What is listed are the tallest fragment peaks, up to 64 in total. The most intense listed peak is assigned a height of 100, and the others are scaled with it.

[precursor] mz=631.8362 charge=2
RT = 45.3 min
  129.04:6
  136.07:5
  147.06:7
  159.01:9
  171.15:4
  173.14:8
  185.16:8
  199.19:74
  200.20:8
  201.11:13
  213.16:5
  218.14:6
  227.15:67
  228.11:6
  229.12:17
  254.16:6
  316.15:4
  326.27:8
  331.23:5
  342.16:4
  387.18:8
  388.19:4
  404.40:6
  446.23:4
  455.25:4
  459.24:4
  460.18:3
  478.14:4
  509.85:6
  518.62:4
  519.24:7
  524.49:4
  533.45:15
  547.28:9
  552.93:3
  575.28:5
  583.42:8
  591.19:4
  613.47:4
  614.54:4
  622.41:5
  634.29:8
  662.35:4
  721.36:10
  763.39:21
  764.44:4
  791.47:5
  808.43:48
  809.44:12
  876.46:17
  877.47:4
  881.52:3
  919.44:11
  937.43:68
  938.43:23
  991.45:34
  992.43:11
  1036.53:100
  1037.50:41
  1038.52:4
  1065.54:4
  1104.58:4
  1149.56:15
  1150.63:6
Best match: ILVESC[Propionamide]TDIAK [75%]; else anything else [25%]
Interpreted peaks:
  129.04:6 = y1-18
  136.07:5 = ?
  147.06:7 = y1
  159.01:9 = ?
  171.15:4 = ?
  173.14:8 = ?
  185.16:8 = ?
  199.19:74 = a2
  200.20:8 = ?
  201.11:13 = y2-17
  213.16:5 = ?
  218.14:6 = y2
  227.15:67 = b2
  228.11:6 = ?
  229.12:17 = ?
  254.16:6 = ?
  316.15:4 = ?
  326.27:8 = b3
  331.23:5 = y3
  342.16:4 = ?
  387.18:8 = ?
  388.19:4 = ?
  404.40:6 = ?
  446.23:4 = y4
  455.25:4 = b4
  459.24:4 = ?
  460.18:3 = ?
  478.14:4 = ?
  509.85:6 = ?
  518.62:4 = ?
  519.24:7 = ?
  524.49:4 = ?
  533.45:15 = ?
  547.28:9 = y5
  552.93:3 = ?
  575.28:5 = y10^2
  583.42:8 = ?
  591.19:4 = ?
  613.47:4 = ?
  614.54:4 = ?
  622.41:5 = ?
  634.29:8 = ?
  662.35:4 = ?
  721.36:10 = y6
  763.39:21 = ?
  764.44:4 = ?
  791.47:5 = ?
  808.43:48 = y7
  809.44:12 = y7 13C
  876.46:17 = ?
  877.47:4 = ?
  881.52:3 = ?
  919.44:11 = y8-18
  937.43:68 = y8
  938.43:23 = y8 13C
  991.45:34 = ?
  992.43:11 = ?
  1036.53:100 = y9
  1037.50:41 = y9 13C
  1038.52:4 = ?
  1065.54:4 = ?
  1104.58:4 = ?
  1149.56:15 = y10
  1150.63:6 = y10 13C

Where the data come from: Cleaved with trypsin. For these measurements the instrument was Orbitrap Fusion and fragmentation was done by HCD. Fragments were measured at unit resolution, so match them within 0.5 m/z.